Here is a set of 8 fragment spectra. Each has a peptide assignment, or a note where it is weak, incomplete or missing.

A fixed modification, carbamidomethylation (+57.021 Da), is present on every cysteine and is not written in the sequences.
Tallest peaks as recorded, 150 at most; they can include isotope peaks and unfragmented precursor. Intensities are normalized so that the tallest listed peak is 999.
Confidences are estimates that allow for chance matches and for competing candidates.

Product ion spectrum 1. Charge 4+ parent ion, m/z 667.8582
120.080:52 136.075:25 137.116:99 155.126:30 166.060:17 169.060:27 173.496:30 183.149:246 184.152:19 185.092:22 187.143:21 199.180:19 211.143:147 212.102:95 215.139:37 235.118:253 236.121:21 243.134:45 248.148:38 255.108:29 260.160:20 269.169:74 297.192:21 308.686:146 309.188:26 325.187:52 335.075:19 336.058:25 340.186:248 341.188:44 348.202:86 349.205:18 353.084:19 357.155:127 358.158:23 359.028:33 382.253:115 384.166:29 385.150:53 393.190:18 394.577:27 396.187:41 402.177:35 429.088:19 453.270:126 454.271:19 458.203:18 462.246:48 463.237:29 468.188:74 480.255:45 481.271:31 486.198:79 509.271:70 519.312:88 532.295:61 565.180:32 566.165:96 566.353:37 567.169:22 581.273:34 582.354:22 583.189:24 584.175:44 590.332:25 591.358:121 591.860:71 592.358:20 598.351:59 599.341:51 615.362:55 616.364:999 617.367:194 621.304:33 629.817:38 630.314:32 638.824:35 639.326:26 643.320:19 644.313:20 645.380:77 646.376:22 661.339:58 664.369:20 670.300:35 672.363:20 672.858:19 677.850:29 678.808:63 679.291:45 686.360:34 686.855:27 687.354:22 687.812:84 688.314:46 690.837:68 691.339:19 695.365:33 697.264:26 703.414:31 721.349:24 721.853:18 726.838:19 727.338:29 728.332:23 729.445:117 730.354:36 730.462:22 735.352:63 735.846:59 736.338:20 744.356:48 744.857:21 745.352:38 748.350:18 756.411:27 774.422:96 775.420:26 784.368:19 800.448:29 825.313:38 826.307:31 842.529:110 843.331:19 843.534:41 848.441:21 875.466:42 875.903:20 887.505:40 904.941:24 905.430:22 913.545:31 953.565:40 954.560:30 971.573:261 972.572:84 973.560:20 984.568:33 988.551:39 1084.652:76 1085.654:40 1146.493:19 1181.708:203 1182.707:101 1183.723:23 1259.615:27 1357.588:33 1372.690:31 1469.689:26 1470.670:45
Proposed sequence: QGS[Phospho]FTIEK[Label:13C(6)15N(2)]PSPNIPIELIPHINK[Label:13C(6)15N(2)]
Conf.: 0.95
Precursor error: +1.1 ppm; From protein: Centrosomal protein of 170 kDa (CEP170, Q5SW79); Position in protein: 836-858
Annotated peaks: 155.126 -> y1 | 269.169 -> y2 | 382.253 -> y3 | 519.312 -> y4 | 260.160 -> y4++ | 616.364 -> y5 | 308.686 -> y5++ | 729.445 -> y6 | 842.529 -> y7 | 971.573 -> y8 | 1084.652 -> y9 | 1181.708 -> y10 | 591.358 -> y10++ | 394.577 -> y10+++ | 913.545 -> y16++ | 353.084 -> b3 | 843.331 -> b7 | 687.812 -> b12++ | 744.356 -> b13++ | 137.116 -> y1-H2O | 599.341 -> y5-NH3 | 953.565 -> y8-H2O | 582.354 -> y10-H2O++ | 169.060 -> b2-NH3 | 255.108 -> b3-H3PO4 | 335.075 -> b3-H2O | 336.058 -> b3-NH3 | 402.177 -> b4-H3PO4 | 583.189 -> b5-H2O | 584.175 -> b5-NH3 | 697.264 -> b6-NH3 | 825.313 -> b7-H2O | 1146.493 -> b10-NH3 | 1357.588 -> b12-NH3 | 638.824 -> b12-H3PO4++ | 678.808 -> b12-H2O++ | 679.291 -> b12-NH3++ | 1469.689 -> b13-H2O | 1470.670 -> b13-NH3 | 695.365 -> b13-H3PO4++ | 735.352 -> b13-H2O++ | 784.368 -> b14-NH3++ | 904.941 -> b16-H2O++ | 905.430 -> b16-NH3++ | 183.149 -> internal IP-CO | 185.092 -> internal PS | 187.143 -> internal TI-CO | 211.143 -> internal IP | 212.102 -> internal PN | 215.139 -> internal TI | 235.118 -> internal PH | 243.134 -> internal IE | 325.187 -> internal PNI | 340.186 -> internal PIE | 348.202 -> internal IPH | 396.187 -> internal PSPN | 453.270 -> internal IPIE | 462.246 -> internal PHIN | 509.271 -> internal PSPNI | 566.353 -> internal PIELI | 664.369 -> internal PNIPIE | 120.080 -> imm. F | 184.152 -> internal IP-CO M+1 | 236.121 -> internal PH M+1 | 309.188 -> y5++ M+1 | 341.188 -> internal PIE M+1 | 349.205 -> internal IPH M+1 | 454.271 -> internal IPIE M+1 | 591.860 -> y10++ M+1 | 592.358 -> y10++ M+2 | 617.367 -> y5 M+1 | 639.326 -> b12-H3PO4++ M+1 | 688.314 -> b12++ M+1 | 735.846 -> b13-H2O++ M+1 | 736.338 -> b13-H2O++ M+2 | 744.857 -> b13++ M+1 | 745.352 -> b13++ M+2 | 826.307 -> b7-H2O M+1 | 843.534 -> y7 M+1 | 954.560 -> y8-H2O M+1 | 972.572 -> y8 M+1 | 973.560 -> y8 M+2 | 1085.654 -> y9 M+1 | 1182.707 -> y10 M+1 | 1183.723 -> y10 M+2

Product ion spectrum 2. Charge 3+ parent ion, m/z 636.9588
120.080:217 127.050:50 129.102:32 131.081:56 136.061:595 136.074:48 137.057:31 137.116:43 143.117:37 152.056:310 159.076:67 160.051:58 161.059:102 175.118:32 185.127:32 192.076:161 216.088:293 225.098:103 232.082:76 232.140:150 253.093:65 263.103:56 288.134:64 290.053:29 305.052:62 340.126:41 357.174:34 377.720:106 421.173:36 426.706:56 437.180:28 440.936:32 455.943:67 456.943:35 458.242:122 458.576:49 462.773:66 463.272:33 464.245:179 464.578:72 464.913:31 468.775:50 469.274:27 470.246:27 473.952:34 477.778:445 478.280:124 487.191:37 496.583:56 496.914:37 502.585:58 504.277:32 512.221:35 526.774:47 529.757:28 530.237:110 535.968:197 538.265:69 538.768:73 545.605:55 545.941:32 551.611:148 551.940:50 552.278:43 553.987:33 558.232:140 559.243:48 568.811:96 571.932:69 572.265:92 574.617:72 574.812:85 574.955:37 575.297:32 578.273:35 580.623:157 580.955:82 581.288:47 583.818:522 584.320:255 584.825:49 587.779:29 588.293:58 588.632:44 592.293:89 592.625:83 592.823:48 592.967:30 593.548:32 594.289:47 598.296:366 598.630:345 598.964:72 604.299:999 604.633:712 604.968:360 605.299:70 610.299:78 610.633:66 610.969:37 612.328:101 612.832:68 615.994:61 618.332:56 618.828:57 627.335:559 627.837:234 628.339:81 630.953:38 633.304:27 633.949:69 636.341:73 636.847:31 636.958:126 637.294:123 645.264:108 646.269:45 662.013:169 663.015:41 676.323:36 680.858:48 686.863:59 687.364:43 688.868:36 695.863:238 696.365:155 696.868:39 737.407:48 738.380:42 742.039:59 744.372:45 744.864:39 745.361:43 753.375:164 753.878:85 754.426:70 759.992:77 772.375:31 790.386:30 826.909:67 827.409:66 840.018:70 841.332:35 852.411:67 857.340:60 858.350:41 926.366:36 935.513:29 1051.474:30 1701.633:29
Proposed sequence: ASFDHSPDSLPLRSS[Phospho]GR
Conf.: 0.65
Runners-up: ASFDHSPDSLPLRS[Phospho]SGR - 0.35
From protein: Lysine-specific histone demethylase 2 (KDM1B, Q8NB78); Position in protein: 12-28
Annotated peaks for the first candidate: 175.118 -> y1 | 232.140 -> y2 | 852.411 -> y7 | 426.706 -> y7++ | 526.774 -> y9++ | 676.323 -> y12++ | 744.864 -> y13++ | 159.076 -> b2 | 421.173 -> b4 | 558.232 -> b5 | 645.264 -> b6 | 857.340 -> b8 | 754.426 -> y7-H3PO4 | 377.720 -> y7-H3PO4++ | 477.778 -> y9-H3PO4++ | 583.818 -> y11-H3PO4++ | 627.335 -> y12-H3PO4++ | 695.863 -> y13-H3PO4++ | 753.375 -> y14-H3PO4++ | 826.909 -> y15-H3PO4++ | 288.134 -> b3-H2O | 926.366 -> b9-H2O | 790.386 -> b15-H3PO4++ | 131.081 -> a2 | 530.237 -> a5 | 604.299 -> parent-H3PO4+++ | 630.953 -> parent-H2O+++ | 636.958 -> parent+++ | 225.098 -> internal HS | 253.093 -> internal DH | 263.103 -> internal FD | 340.126 -> internal DHS | 437.180 -> internal DHSP | 487.191 -> internal SFDH | 120.080 -> imm. F | 478.280 -> y9-H3PO4++ M+1 | 559.243 -> b5 M+1 | 584.320 -> y11-H3PO4++ M+1 | 584.825 -> y11-H3PO4++ M+2 | 604.633 -> parent-H3PO4+++ M+1 | 604.968 -> parent-H3PO4+++ M+2 | 605.299 -> parent-H3PO4+++ M+3 | 627.837 -> y12-H3PO4++ M+1 | 628.339 -> y12-H3PO4++ M+2 | 637.294 -> parent+++ M+1 | 646.269 -> b6 M+1 | 696.365 -> y13-H3PO4++ M+1 | 696.868 -> y13-H3PO4++ M+2 | 745.361 -> y13++ M+1 | 753.878 -> y14-H3PO4++ M+1 | 827.409 -> y15-H3PO4++ M+1 | 858.350 -> b8 M+1

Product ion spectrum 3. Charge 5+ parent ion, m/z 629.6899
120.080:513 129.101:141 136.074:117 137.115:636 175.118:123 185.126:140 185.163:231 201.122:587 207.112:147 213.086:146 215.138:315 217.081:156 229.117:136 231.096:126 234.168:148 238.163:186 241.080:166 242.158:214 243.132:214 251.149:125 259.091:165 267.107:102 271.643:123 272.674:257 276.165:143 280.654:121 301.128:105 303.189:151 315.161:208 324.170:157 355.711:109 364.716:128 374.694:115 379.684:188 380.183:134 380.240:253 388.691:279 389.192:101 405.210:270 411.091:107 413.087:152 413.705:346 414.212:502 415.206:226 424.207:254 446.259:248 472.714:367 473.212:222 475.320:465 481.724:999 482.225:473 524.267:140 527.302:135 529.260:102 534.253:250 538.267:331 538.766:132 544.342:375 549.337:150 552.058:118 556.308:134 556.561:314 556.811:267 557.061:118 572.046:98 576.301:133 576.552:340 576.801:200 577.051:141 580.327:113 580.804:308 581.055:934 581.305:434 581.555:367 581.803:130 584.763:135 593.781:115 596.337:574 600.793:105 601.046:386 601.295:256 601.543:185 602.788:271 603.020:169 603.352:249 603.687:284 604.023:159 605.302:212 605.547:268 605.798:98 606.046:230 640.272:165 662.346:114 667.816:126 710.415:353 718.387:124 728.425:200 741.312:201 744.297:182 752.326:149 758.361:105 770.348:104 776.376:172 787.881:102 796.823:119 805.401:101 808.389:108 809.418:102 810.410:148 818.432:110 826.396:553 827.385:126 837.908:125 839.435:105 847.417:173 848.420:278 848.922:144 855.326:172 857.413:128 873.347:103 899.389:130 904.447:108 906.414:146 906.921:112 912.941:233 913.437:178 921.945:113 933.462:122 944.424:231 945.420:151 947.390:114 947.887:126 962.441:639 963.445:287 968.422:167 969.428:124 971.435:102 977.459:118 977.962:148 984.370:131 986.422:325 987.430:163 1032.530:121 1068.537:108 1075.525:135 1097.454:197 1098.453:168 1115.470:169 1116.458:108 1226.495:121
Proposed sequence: K[Label:13C(6)15N(2)]TAHNSEADLEESFNEHELEPSS[Phospho]PK[Label:13C(6)15N(2)]SK[Label:13C(6)15N(2)]
Conf.: 0.95
Precursor error: -0.5 ppm; From protein: PHD finger protein 6 (PHF6, Q8IWS0); Position in protein: 133-159
Annotated peaks: 242.158 -> y2 | 475.320 -> y4 | 826.396 -> y7 | 413.705 -> y7++ | 1068.537 -> y9 | 667.816 -> y11++ | 906.414 -> y15++ | 238.163 -> b2 | 446.259 -> b4 | 280.654 -> b5++ | 324.170 -> b6++ | 776.376 -> b7 | 388.691 -> b7++ | 847.417 -> b8 | 424.207 -> b8++ | 962.441 -> b9 | 481.724 -> b9++ | 1075.525 -> b10 | 538.267 -> b10++ | 602.788 -> b11++ | 968.422 -> b25+++ | 137.115 -> y1-H2O | 544.342 -> y5-H3PO4 | 272.674 -> y5-H3PO4++ | 728.425 -> y7-H3PO4 | 808.389 -> y7-H2O | 364.716 -> y7-H3PO4++ | 857.413 -> y15-H3PO4++ | 921.945 -> y16-H3PO4++ | 315.161 -> b6-H2O++ | 758.361 -> b7-H2O | 379.684 -> b7-H2O++ | 415.206 -> b8-H2O++ | 944.424 -> b9-H2O | 472.714 -> b9-H2O++ | 529.260 -> b10-H2O++ | 593.781 -> b11-H2O++ | 120.080 -> imm. F | 380.183 -> b7-H2O++ M+1 | 389.192 -> b7++ M+1 | 473.212 -> b9-H2O++ M+1 | 482.225 -> b9++ M+1 | 538.766 -> b10++ M+1 | 827.385 -> y7 M+1 | 906.921 -> y15++ M+1 | 945.420 -> b9-H2O M+1 | 963.445 -> b9 M+1

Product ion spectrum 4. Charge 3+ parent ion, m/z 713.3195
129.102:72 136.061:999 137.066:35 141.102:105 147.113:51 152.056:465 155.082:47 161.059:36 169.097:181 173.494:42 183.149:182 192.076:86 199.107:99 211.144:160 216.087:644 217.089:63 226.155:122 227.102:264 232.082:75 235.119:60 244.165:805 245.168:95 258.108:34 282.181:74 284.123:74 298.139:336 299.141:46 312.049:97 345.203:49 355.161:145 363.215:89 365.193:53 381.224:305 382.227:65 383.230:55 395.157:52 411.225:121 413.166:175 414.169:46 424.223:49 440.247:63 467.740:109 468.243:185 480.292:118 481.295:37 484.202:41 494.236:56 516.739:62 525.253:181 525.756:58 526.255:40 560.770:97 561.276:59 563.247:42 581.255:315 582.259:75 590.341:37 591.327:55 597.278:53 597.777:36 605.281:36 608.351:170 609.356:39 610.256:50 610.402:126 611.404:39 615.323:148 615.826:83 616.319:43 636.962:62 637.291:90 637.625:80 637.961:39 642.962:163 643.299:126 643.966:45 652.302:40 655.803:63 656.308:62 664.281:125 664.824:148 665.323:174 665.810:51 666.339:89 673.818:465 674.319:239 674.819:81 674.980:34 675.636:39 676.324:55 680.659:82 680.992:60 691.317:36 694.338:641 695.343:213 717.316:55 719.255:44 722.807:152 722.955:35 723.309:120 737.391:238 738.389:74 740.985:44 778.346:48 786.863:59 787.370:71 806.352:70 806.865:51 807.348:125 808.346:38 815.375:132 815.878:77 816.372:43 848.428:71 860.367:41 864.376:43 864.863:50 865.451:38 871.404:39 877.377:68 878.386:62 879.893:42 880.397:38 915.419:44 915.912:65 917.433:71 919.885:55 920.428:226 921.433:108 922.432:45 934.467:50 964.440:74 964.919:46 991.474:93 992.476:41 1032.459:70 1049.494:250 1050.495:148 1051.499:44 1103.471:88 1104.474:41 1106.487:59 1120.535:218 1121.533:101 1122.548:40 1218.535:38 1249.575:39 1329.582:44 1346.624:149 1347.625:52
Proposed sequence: LPAEGPEPEADS[Phospho]QEQVHPK
Conf.: 0.99
Precursor error: +0.1 ppm; From protein: P antigen family member 1 (PAGE1, O75459); Position in protein: 94-112
Annotated peaks: 147.113 -> y1 | 244.165 -> y2 | 381.224 -> y3 | 480.292 -> y4 | 608.351 -> y5 | 737.391 -> y6 | 865.451 -> y7 | 1032.459 -> y8 | 722.807 -> y12++ | 864.376 -> y15++ | 211.144 -> b2 | 282.181 -> b3 | 411.225 -> b4 | 468.243 -> b5 | 694.338 -> b7 | 920.428 -> b9 | 991.474 -> b10 | 1106.487 -> b11 | 129.102 -> y1-H2O | 226.155 -> y2-H2O | 363.215 -> y3-H2O | 591.327 -> y5-NH3 | 848.428 -> y7-NH3 | 424.223 -> y7-H2O++ | 934.467 -> y8-H3PO4 | 467.740 -> y8-H3PO4++ | 1049.494 -> y9-H3PO4 | 525.253 -> y9-H3PO4++ | 1120.535 -> y10-H3PO4 | 560.770 -> y10-H3PO4++ | 1249.575 -> y11-H3PO4 | 1346.624 -> y12-H3PO4 | 673.818 -> y12-H3PO4++ | 786.863 -> y14-H3PO4++ | 815.375 -> y15-H3PO4++ | 879.893 -> y16-H3PO4++ | 919.885 -> y16-H2O++ | 915.419 -> y17-H3PO4++ | 676.324 -> b7-H2O | 183.149 -> a2 | 383.230 -> a4 | 440.247 -> a5 | 666.339 -> a7 | 680.659 -> parent-H3PO4+++ | 141.102 -> internal PA-CO | 155.082 -> internal GP | 169.097 -> internal PA | 199.107 -> internal PE-CO | 227.102 -> internal PE | 235.119 -> internal HP | 258.108 -> internal QE | 284.123 -> internal EGP | 298.139 -> internal PAE | 355.161 -> internal PAEG | 365.193 -> internal QVH | 413.166 -> internal EGPE | 494.236 -> internal EQVH | 581.255 -> internal PAEGPE | 245.168 -> y2 M+1 | 299.141 -> internal PAE M+1 | 382.227 -> y3 M+1 | 414.169 -> internal EGPE M+1 | 481.295 -> y4 M+1 | 525.756 -> y9-H3PO4++ M+1 | 526.255 -> y9-H3PO4++ M+2 | 561.276 -> y10-H3PO4++ M+1 | 582.259 -> internal PAEGPE M+1 | 609.356 -> y5 M+1 | 674.319 -> y12-H3PO4++ M+1 | 674.819 -> y12-H3PO4++ M+2 | 680.992 -> parent-H3PO4+++ M+1 | 695.343 -> b7 M+1 | 723.309 -> y12++ M+1 | 738.389 -> y6 M+1 | 787.370 -> y14-H3PO4++ M+1 | 815.878 -> y15-H3PO4++ M+1 | 816.372 -> y15-H3PO4++ M+2 | 864.863 -> y15++ M+1 | 880.397 -> y16-H3PO4++ M+1 | 915.912 -> y17-H3PO4++ M+1 | 921.433 -> b9 M+1 | 922.432 -> b9 M+2 | 992.476 -> b10 M+1 | 1050.495 -> y9-H3PO4 M+1 | 1051.499 -> y9-H3PO4 M+2 | 1121.533 -> y10-H3PO4 M+1 | 1122.548 -> y10-H3PO4 M+2 | 1347.625 -> y12-H3PO4 M+1

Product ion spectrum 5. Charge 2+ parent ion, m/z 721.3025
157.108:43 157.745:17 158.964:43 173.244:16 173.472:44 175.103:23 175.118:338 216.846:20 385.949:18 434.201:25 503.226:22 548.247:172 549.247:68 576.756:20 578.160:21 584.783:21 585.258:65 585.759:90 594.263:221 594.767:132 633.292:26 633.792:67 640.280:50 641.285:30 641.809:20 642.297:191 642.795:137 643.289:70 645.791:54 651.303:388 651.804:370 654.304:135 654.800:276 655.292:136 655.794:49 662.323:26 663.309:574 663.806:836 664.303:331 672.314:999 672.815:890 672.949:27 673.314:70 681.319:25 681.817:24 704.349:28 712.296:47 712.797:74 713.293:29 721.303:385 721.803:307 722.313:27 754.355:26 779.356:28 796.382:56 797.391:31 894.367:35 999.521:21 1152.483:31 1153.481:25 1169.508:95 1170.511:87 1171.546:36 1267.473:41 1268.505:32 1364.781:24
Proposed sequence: REFDRHS[Phospho]GSDR
Conf.: 0.85
Runners-up: REFDRHSGS[Phospho]DR - 0.10
Precursor error: +0.6 ppm; From protein: SERPINE1 mRNA-binding protein 1 (SERBP1, Q8NC51); Position in protein: 191-201
Annotated peaks for the first candidate: 175.118 -> y1 | 434.201 -> y4 | 894.367 -> y7 | 548.247 -> b4 | 704.349 -> b5 | 1152.483 -> b9 | 576.756 -> b9++ | 1267.473 -> b10 | 157.108 -> y1-H2O | 503.226 -> y5-H3PO4 | 640.280 -> y6-H3PO4 | 796.382 -> y7-H3PO4 | 1268.505 -> y10-NH3 | 594.263 -> y10-H3PO4++ | 1169.508 -> b10-H3PO4 | 585.258 -> b10-H3PO4++ | 672.314 -> parent-H3PO4++ | 712.296 -> parent-H2O++ | 712.797 -> parent-NH3++ | 721.303 -> parent++ | 549.247 -> b4 M+1 | 585.759 -> b10-H3PO4++ M+1 | 594.767 -> y10-H3PO4++ M+1 | 641.285 -> y6-H3PO4 M+1 | 672.815 -> parent-H3PO4++ M+1 | 673.314 -> parent-H3PO4++ M+2 | 713.293 -> parent-NH3++ M+1 | 721.803 -> parent++ M+1 | 722.313 -> parent++ M+2 | 797.391 -> y7-H3PO4 M+1 | 1153.481 -> b9 M+1 | 1170.511 -> b10-H3PO4 M+1

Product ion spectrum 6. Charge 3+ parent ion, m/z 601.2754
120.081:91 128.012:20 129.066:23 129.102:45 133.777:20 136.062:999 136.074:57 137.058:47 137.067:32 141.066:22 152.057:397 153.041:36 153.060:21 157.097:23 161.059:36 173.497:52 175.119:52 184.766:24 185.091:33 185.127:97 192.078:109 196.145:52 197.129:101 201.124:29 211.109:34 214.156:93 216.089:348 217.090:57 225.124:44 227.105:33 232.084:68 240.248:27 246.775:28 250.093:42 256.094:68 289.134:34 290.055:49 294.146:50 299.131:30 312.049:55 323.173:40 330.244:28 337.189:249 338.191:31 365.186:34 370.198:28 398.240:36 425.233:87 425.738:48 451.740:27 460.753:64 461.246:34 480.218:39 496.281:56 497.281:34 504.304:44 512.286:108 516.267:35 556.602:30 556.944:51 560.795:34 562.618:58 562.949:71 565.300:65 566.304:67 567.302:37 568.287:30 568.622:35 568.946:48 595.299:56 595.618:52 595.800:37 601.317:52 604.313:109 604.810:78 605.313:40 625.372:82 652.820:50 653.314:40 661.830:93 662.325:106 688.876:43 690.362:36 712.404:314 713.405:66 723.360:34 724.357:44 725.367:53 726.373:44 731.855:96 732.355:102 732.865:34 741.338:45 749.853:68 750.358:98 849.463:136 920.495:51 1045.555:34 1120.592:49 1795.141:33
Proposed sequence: QLS[Phospho]ADSAEAHSLNVNR[Label:13C(6)15N(4)]
Conf.: 0.80
Runners-up: QLSADS[Phospho]AEAHSLNVNR[Label:13C(6)15N(4)] - 0.20
From protein: Serine/threonine-protein kinase SIK3 (SIK3, Q9Y2K2); Position in protein: 864-879
Annotated peaks for the first candidate: 185.127 -> y1 | 398.240 -> y3 | 512.286 -> y4 | 625.372 -> y5 | 712.404 -> y6 | 849.463 -> y7 | 425.233 -> y7++ | 920.495 -> y8 | 460.753 -> y8++ | 1120.592 -> y10 | 560.795 -> y10++ | 604.313 -> y11++ | 661.830 -> y12++ | 451.740 -> y8-H2O++ | 516.267 -> y9-H2O++ | 595.299 -> y11-H2O++ | 652.820 -> y12-H2O++ | 731.855 -> y14-H3PO4++ | 225.124 -> b2-NH3 | 214.156 -> a2 | 568.622 -> parent-H3PO4+++ | 338.191 -> internal HSL | 425.738 -> y7++ M+1 | 461.246 -> y8++ M+1 | 595.800 -> y11-H2O++ M+1 | 604.810 -> y11++ M+1 | 605.313 -> y11++ M+2 | 653.314 -> y12-H2O++ M+1 | 662.325 -> y12++ M+1 | 713.405 -> y6 M+1 | 732.355 -> y14-H3PO4++ M+1 | 732.865 -> y14-H3PO4++ M+2

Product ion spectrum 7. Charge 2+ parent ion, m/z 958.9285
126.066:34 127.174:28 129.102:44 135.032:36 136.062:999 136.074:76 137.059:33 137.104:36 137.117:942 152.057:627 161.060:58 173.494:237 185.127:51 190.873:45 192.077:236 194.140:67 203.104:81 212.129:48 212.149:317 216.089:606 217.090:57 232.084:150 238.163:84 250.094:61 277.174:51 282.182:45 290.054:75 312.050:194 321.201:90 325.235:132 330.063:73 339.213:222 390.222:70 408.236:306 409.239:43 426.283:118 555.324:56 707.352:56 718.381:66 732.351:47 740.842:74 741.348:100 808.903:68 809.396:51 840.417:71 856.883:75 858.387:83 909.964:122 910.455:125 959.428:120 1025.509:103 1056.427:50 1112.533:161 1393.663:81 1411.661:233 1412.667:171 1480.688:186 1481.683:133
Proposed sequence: TTK[Label:13C(6)15N(2)]S[Phospho]PSDSGYSYETIGK[Label:13C(6)15N(2)]
Conf.: 0.98
Precursor error: +0.1 ppm; From protein: Microtubule-associated protein 1B (MAP1B, P46821); Position in protein: 1912-1928
Annotated peaks: 212.149 -> y2 | 325.235 -> y3 | 426.283 -> y4 | 555.324 -> y5 | 718.381 -> y6 | 1025.509 -> y9 | 1112.533 -> y10 | 1411.661 -> y13 | 203.104 -> b2 | 339.213 -> b3 | 137.117 -> y1-H2O | 194.140 -> y2-H2O | 1393.663 -> y13-H2O | 1480.688 -> y14-H3PO4 | 740.842 -> y14-H3PO4++ | 808.903 -> y15-H3PO4++ | 321.201 -> b3-H2O | 408.236 -> b4-H3PO4 | 707.352 -> b7-H3PO4 | 136.074 -> imm. Y | 409.239 -> b4-H3PO4 M+1 | 741.348 -> y14-H3PO4++ M+1 | 809.396 -> y15-H3PO4++ M+1 | 1412.667 -> y13 M+1 | 1481.683 -> y14-H3PO4 M+1

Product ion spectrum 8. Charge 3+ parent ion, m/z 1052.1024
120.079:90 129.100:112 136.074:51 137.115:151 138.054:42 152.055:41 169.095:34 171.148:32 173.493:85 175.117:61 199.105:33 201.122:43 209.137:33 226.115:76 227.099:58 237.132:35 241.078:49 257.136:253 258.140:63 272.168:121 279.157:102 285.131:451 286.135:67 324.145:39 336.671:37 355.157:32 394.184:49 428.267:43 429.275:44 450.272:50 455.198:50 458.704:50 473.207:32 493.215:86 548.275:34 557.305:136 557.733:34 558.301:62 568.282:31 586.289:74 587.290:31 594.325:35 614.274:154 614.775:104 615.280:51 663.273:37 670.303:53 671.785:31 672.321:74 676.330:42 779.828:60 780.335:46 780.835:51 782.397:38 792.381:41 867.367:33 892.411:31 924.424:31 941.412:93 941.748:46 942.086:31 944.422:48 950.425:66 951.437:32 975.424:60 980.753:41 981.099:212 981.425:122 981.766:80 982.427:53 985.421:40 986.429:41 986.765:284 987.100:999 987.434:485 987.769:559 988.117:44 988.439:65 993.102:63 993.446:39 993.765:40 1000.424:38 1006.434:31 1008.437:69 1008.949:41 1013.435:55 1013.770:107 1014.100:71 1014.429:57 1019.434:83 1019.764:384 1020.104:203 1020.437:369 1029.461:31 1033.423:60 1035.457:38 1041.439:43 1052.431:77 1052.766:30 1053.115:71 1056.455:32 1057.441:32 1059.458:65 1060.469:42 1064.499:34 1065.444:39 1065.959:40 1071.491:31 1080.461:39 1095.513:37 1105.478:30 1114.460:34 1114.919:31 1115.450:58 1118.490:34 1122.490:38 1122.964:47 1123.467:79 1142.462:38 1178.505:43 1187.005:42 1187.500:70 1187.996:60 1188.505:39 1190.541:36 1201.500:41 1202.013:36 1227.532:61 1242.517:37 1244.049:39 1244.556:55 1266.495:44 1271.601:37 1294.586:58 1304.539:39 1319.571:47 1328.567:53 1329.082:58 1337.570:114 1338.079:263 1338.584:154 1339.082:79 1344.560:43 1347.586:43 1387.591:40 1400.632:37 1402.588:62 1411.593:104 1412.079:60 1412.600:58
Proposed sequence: HFSTLKDDDLVEFS[Phospho]DLES[Phospho]EDDERPR
Conf.: 0.95
Precursor error: +0.0 ppm; From protein: Chromodomain-helicase-DNA-binding protein 8 (CHD8, Q9HCK8); Position in protein: 1407-1431
Annotated peaks: 175.117 -> y1 | 272.168 -> y2 | 428.267 -> y3 | 557.305 -> y4 | 279.157 -> y4++ | 672.321 -> y5 | 336.671 -> y5++ | 394.184 -> y6++ | 458.704 -> y7++ | 663.273 -> y10++ | 285.131 -> b2 | 473.207 -> b4 | 586.289 -> b5 | 944.422 -> b8 | 1059.458 -> b9 | 1271.601 -> b11 | 1400.632 -> b12 | 985.421 -> y8-H3PO4 | 493.215 -> y8-H3PO4++ | 1114.460 -> y9-H3PO4 | 557.733 -> y9-H3PO4++ | 1227.532 -> y10-H3PO4 | 614.274 -> y10-H3PO4++ | 671.785 -> y11-H3PO4++ | 455.198 -> b4-H2O | 568.282 -> b5-H2O | 1041.439 -> b9-H2O | 257.136 -> a2 | 558.301 -> a5 | 1019.434 -> parent-H3PO4+++ | 120.079 -> imm. F | 258.140 -> a2 M+1 | 286.135 -> b2 M+1 | 587.290 -> b5 M+1 | 614.775 -> y10-H3PO4++ M+1 | 615.280 -> y10-H3PO4++ M+2 | 986.429 -> y8-H3PO4 M+1 | 1060.469 -> b9 M+1

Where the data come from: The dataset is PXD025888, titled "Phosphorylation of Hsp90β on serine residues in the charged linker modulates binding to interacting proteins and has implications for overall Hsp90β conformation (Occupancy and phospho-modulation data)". Sample origin: Homo sapiens. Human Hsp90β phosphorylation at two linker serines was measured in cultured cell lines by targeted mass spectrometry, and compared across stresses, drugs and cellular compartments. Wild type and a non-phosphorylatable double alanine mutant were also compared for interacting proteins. Acquisition instrument: Orbitrap Fusion.